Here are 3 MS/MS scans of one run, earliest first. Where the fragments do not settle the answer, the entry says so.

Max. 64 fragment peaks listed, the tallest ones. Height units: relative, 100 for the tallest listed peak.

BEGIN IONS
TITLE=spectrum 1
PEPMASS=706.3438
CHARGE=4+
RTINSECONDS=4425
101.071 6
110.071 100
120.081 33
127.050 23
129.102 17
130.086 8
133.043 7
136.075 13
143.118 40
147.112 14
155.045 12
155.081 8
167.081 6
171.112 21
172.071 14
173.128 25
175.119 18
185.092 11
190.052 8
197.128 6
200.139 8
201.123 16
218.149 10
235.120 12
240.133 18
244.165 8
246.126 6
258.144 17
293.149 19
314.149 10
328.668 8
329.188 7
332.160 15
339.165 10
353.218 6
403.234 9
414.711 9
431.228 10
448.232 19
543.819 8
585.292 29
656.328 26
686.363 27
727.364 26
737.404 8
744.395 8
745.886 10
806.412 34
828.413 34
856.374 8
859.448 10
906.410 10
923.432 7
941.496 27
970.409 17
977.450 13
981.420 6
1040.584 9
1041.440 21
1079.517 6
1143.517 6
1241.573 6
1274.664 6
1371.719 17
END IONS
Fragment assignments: 175.12 y1 +R | 448.23 y3 +C[Carbamidomethyl]L | 585.29 y4 +H | 293.15 y4^2 | 656.33 y5 +A | 328.67 y5^2 | 727.36 y6 +A | 828.41 y7 +T | 414.71 y7^2 | 941.50 y8 +L | 1274.66 y11 +SFV | 1371.72 y12 +P | 686.36 y12^2 | 172.07 b2 +GN | 745.89 y13-H2O^2 | 155.05 b2-NH3 | 167.08 int PS-H2O | 185.09 int PS | 235.12 int HP | 314.15 int PSF-H2O | 332.16 int PSF | 431.23 int PSFV | 110.07 imm(H) | 120.08 imm(F) | 133.04 imm(C(cam))
Top hit: GNP[Oxidation]GSHFC[Carbamidomethyl]GGTLIHPSFVLTAAHC[Carbamidomethyl]LR (confidence 35%)

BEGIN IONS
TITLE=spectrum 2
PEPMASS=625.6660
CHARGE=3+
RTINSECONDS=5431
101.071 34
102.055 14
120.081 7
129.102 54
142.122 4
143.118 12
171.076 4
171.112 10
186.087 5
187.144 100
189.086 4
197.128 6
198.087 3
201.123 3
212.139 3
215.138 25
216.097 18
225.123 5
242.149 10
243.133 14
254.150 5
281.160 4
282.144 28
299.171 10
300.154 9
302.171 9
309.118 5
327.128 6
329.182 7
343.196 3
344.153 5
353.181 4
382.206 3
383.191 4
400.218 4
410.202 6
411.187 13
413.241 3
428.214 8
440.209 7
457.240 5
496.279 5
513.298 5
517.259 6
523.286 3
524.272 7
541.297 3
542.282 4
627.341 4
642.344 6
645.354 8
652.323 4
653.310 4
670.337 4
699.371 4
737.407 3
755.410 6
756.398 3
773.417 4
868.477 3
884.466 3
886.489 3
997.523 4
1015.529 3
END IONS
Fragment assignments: 215.14 b2 +TL | 343.20 b3 +Q | 400.22 b4 +G | 513.30 b5 +L | 642.34 b6 +E | 884.47 b8 +IE | 129.10 y1-H2O | 197.13 b2-H2O | 382.21 b4-H2O | 383.19 b4-NH3 | 496.28 b5-NH3 | 187.14 a2 | 282.14 int GLE-H2O | 299.17 int LQG | 300.15 int GLE | 329.18 int LQS | 344.15 int QSQ | 413.24 int GLEI | 428.21 int QGLE | 457.24 int LQSQ | 101.07 imm(Q) | 102.06 imm(E)
Top hit: TLQGLEIELQSQLSM[Carbamidomethyl]K (confidence 30%); or TLQGLEIE[Carbamidomethyl]LQSQLSMK (confidence 5%)
Same sequence; the site is what is uncertain.

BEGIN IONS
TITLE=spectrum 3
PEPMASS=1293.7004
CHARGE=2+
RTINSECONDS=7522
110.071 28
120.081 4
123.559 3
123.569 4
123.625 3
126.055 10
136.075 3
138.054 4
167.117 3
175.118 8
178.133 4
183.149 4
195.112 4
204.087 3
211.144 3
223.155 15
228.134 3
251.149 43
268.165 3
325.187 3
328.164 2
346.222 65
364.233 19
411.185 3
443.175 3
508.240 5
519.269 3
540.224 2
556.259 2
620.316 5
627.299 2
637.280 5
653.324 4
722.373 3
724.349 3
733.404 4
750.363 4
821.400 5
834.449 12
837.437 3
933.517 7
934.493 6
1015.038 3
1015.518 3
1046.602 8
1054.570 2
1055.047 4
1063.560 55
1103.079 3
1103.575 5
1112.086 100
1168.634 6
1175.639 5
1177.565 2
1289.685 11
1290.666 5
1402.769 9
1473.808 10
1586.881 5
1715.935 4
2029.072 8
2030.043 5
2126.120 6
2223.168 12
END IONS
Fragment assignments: 175.12 y1 +R | 519.27 y4 +C[Carbamidomethyl]LA | 620.32 y5 +T | 733.40 y6 +L | 834.45 y7 +T | 933.52 y8 +V | 1046.60 y9 +L | 1175.64 y10 +E | 1289.69 y11 +N | 1402.77 y12 +L | 1473.81 y13 +A | 1586.88 y14 +L | 1715.94 y15 +E | 2029.07 y18 +PSE | 1015.04 y18^2 | 2126.12 y19 +P | 1063.56 y19^2 | 2223.17 y20 +P | 1112.09 y20^2 | 1168.63 y21^2 +L | 251.15 b2 +HL | 364.23 b3 +L | 1055.05 y19-NH3^2 | 1103.08 y20-H2O^2 | 1103.58 y20-NH3^2 | 346.22 b3-H2O | 223.16 a2 | 167.12 int PP-CO | 183.15 int LP-CO | 195.11 int PP | 211.14 int LP | 228.13 int LN | 411.19 int PPSE | 443.18 int PSEE | 508.24 int PPPSE | 556.26 int PSEEL | 627.30 int PSEELA | 637.28 int PPPSEE | 110.07 imm(H)
Top hit: HLLPPPSEELALNELVTLTC[Carbamidomethyl]LAR (confidence 99%)
Mass error: -1.0 ppm
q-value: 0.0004

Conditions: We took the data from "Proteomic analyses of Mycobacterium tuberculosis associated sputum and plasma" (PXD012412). Species listed for the study: Mycobacterium tuberculosis and Homo sapiens. Proteomic survey of sputum and blood plasma from people with active tuberculosis, latent tuberculosis and healthy individuals, aiming to find biomarkers that distinguish infection outcomes. Proteins digested by filter-aided sample preparation (FASP) with trypsin; shotgun LC-MS/MS on an Ultimate 3000 nano-LC coupled to a Q Exactive mass spectrometer, data-dependent acquisition. Recorded for this sample: extract: FASP tryptic digest. Digest: trypsin. The spectra come from Q Exactive, and fragmentation was by HCD.